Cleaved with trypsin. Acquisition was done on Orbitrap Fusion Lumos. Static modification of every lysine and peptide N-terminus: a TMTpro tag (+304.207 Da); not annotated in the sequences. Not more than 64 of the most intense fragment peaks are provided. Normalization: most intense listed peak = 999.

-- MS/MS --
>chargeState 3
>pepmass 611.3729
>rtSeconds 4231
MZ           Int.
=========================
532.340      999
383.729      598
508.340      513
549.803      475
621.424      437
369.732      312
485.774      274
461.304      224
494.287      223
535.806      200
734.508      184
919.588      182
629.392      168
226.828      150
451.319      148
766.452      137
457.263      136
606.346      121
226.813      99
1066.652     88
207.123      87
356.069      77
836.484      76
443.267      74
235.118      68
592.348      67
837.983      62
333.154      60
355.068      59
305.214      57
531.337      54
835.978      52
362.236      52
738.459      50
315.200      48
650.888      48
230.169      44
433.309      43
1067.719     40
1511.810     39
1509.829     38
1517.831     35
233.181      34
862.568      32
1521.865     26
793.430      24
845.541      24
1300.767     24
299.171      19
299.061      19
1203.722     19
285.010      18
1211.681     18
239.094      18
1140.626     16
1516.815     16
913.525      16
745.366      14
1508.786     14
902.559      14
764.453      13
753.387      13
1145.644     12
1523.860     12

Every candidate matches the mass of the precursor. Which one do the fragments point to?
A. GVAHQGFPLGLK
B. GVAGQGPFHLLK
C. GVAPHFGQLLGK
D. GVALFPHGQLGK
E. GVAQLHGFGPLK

Choice C (GVAPHFGQLLGK). Per candidate, the matched b and y ions number 11 for A, 6 for B, 22 for C, 10 for D and 6 for E.

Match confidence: firm
Explained peaks: 451.319: y1 | 508.340: y2 | 621.424: y3 | 734.508: y4 | 862.568: y5 | 919.588: y6 | 1066.652: y7 | 1203.722: y8 | 1300.767: y9 | 650.888: y9++ | 362.236: b1 | 461.304: b2 | 532.340: b3 | 629.392: b4 | 766.452: b5 | 383.729: b5++ | 913.525: b6 | 457.263: b6++ | 485.774: b7++ | 549.803: b8++ | 1211.681: b9 | 606.346: b9++ | 845.541: y5-NH3 | 902.559: y6-NH3 | 433.309: a2 | 738.459: a5 | 207.123: int(PH-CO) | 235.118: int(PH) | 299.171: int(GQL) | 333.154: int(FGQ) | 305.214: intact tag